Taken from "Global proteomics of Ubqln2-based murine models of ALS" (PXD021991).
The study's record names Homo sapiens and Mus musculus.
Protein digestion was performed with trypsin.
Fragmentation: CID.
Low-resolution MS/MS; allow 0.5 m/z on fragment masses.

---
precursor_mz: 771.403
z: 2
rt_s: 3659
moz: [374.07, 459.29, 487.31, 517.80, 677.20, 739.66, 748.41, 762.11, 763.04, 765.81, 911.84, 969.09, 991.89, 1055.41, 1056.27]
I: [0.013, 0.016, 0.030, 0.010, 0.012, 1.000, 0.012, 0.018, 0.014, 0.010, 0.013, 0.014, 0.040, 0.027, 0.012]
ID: (+229.16)-GSIPAM(+15.99)SYAPFR
Probability: 60%
Competing matches: something unlisted, probability 40%
Precursor neutral mass: 1540.791 Da
Explained peaks: 1055.41 -> y9, 487.31 -> b3, 1056.27 -> y9 isotope